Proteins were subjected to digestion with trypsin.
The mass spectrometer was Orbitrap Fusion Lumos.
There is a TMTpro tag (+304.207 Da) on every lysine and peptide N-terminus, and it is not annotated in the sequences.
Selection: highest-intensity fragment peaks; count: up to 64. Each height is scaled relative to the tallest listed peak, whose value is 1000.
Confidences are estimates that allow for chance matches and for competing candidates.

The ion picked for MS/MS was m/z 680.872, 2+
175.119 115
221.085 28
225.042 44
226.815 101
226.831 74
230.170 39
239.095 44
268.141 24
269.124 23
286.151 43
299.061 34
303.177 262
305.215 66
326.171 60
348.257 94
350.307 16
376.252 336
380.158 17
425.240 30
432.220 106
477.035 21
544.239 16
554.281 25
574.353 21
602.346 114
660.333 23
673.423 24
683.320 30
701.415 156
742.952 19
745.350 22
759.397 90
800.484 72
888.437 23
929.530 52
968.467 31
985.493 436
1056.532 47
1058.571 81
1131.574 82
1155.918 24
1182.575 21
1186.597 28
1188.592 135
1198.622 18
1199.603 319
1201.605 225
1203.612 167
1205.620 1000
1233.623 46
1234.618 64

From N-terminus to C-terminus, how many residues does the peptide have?
A total of 9 residues.

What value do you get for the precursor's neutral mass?
Multiplying (m/z − 1.00728) by 2 gives a neutral mass of 1359.729 Da.

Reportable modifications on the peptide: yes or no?
Nope.

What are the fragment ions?
y8 (985.493), b1 (376.252), y2 (303.177), b4 (701.415), y1 (175.119), b3 (602.346), y3 (432.220), a1 (348.257), y6 (759.397), b7 (1058.571), b5 (800.484), whole tag (305.215), int(PEV) (326.171), b6 (929.530), y2-NH3 (286.151), y8-NH3 (968.467), int(PEVV) (425.240), int(PEVVEE) (683.320), int(PEVVE) (554.281), a4 (673.423), y7 (888.437), y5 (660.333), a3 (574.353), y4-NH3 (544.239)

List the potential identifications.
APEVVEEQR, probability 0.99